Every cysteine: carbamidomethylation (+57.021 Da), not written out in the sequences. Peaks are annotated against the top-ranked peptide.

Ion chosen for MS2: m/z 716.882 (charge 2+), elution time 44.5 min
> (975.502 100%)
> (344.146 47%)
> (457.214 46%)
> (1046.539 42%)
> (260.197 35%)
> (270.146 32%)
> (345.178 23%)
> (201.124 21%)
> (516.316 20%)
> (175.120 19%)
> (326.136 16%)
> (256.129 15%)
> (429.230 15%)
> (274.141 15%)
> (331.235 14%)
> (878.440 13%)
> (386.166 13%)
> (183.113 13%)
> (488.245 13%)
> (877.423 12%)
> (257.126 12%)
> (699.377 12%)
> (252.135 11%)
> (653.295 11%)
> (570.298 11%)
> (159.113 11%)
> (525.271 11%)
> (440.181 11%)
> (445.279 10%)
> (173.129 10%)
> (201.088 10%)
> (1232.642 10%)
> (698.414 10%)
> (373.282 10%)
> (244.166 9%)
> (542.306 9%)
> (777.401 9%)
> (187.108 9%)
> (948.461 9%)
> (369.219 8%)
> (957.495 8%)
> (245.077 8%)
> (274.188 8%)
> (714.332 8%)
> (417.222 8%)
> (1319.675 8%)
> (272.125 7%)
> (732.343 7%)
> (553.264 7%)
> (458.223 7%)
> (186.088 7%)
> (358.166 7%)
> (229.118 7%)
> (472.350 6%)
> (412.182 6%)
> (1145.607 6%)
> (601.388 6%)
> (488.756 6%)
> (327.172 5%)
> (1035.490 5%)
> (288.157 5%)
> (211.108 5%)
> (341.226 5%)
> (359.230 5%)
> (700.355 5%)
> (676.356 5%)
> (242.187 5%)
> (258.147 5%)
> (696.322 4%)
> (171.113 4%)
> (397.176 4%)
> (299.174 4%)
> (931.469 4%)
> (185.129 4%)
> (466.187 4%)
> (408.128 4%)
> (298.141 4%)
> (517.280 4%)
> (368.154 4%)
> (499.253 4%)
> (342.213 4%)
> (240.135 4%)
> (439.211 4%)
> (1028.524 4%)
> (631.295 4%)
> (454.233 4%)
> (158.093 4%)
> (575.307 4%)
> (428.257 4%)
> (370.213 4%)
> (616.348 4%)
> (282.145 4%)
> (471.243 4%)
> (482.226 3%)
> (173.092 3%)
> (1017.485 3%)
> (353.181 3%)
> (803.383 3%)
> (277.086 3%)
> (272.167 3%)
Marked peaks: 244.166 -> y2 | 575.307 -> y5 | 676.356 -> y6 | 777.401 -> y7 | 878.440 -> y8 | 975.502 -> y9 | 1046.539 -> y10 | 1145.607 -> y11 | 1232.642 -> y12 | 1319.675 -> y13 | 201.124 -> b2 | 288.157 -> b3 | 957.495 -> y9-H2O | 1028.524 -> y10-H2O | 183.113 -> b2-H2O | 270.146 -> b3-H2O | 369.219 -> b4-H2O | 173.129 -> a2 | 240.135 -> int SVA-H2O | 256.129 -> int SSV-H2O | 258.147 -> int SVA | 274.141 -> int SSV | 345.178 -> int SSVA | 631.295 -> int PTTTTE
Proposed sequence: ISSVAPTTTTETPK
Match confidence: 99%
Competing matches: n/a
Monoisotopic mass: 1431.7457 Da
Bonds covered: 10 of 13
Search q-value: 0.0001
Precursor neutral mass: 1431.749 Da
Stretches of unproven order: T10-T12, P13-K14

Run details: Sample from Bombyx mori. Sample details: material: whole animal; time: pupa, day 3 post-pupation; stage: pupa. Protein digestion was performed with trypsin. Recorded with HCD fragmentation (instrument: Orbitrap Exploris 480).